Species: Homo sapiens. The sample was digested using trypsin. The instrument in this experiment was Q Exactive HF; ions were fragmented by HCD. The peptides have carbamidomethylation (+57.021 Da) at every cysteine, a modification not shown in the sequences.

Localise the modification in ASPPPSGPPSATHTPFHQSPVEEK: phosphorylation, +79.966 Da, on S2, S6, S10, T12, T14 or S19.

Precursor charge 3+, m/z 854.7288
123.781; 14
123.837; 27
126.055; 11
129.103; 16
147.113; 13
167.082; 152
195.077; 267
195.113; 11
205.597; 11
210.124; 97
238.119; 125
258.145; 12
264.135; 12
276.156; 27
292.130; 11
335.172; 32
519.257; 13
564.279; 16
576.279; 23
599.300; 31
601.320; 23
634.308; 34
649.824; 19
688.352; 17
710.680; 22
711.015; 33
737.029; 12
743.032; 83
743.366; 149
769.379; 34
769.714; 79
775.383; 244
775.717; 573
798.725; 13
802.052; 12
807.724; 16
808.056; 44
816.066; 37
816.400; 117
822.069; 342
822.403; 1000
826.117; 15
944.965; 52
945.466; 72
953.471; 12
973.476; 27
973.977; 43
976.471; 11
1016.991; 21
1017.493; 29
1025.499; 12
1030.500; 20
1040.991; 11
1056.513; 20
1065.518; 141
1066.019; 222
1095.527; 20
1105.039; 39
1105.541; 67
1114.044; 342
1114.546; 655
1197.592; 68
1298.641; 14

The observation of y19++ at 1016.991, y20++ at 1065.518 and y21++ at 1114.044 is consistent with S2 and inconsistent with S6. The ion evidence from y17++ at 944.965, y20++ at 1065.518 and y21++ at 1114.044 matches a modified S2 and not a modification on S10. y17++ at 944.965, y20++ at 1065.518 and y21++ at 1114.044 can be matched with the modification on S2, but not with it on T12. The site of modification is S2; the peptide is AS(ph)PPPSGPPSATHTPFHQSPVEEK.

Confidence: confident
Annotation: 129.103: y1-H2O+, 147.113: y1+, 238.119: b3-H3PO4+, 258.145: y2-H2O+, 276.156: y2+, 335.172: b4-H3PO4+, 519.257: b6-H3PO4+, 576.279: b7-H3PO4+, 599.300: y10++, 601.320: y5+, 634.308: b14-H3PO4++, 649.824: y11++, 688.352: y6+, 743.032: y21+++, 743.366: y21+++ isotope, 775.383: y22+++, 775.717: y22+++ isotope, 822.069: precursor-H3PO4+++, 944.965: y17++, 945.466: y17++ isotope, 953.471: y8+, 973.476: y18++, 973.977: y18++ isotope, 1016.991: y19++, 1017.493: y19++ isotope, 1030.500: b21-H3PO4++, 1056.513: y20-H2O++, 1065.518: y20++, 1066.019: y20++ isotope, 1105.039: y21-H2O++, 1105.541: y21-NH3++, 1114.044: y21++, 1114.546: y21++ isotope, 1197.592: y10+, 1298.641: y11+